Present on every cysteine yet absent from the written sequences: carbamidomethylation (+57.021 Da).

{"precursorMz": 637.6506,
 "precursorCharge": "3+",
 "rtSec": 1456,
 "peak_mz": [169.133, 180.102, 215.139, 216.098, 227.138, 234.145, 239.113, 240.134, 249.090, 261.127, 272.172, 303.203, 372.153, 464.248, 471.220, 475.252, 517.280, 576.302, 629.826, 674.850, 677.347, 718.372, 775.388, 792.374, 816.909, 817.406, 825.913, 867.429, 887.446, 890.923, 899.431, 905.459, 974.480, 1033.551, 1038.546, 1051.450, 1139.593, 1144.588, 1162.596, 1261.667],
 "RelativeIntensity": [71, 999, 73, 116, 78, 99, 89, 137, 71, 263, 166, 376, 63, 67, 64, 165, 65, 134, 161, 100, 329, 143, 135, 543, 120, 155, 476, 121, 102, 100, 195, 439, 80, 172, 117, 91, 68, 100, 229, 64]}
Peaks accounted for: y3 +GVK at 303.203, y5 +GN(deam) at 475.252, y6 +T at 576.302, y7 +T at 677.347, y8 +D at 792.374, y9 +I at 905.459, y10 +K at 1033.551, y10²⁺ at 517.280, y11 +E at 1162.596, y12 +V at 1261.667, y13²⁺ +S at 674.850, y14²⁺ +S at 718.372, y15²⁺ +N at 775.388, y16²⁺ +T at 825.913, y17²⁺ +M(ox) at 899.431, b2 +IM(ox) at 261.127, y9-H2O at 887.446, y11-H2O at 1144.588, y16-H2O²⁺ at 816.909, y16-NH3²⁺ at 817.406, y17-CH4SO²⁺ at 867.429, y17-NH3²⁺ at 890.923, TN internal at 216.098, M(ox)T internal at 249.090
Best candidate: IM(ox)TNSSVEKIDTTGN(deam)GVK
Estimated probability: 98%
Formula: C78H135N21O32S
Explained intensity: 66%
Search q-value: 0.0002
Observed mass: 1909.930 Da

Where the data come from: Organism of origin: Flavobacterium johnsoniae UW101. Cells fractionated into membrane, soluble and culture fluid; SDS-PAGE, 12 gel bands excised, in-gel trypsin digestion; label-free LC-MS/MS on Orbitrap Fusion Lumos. Protein cleavage by trypsin. Analysis was carried out on Orbitrap Fusion Lumos.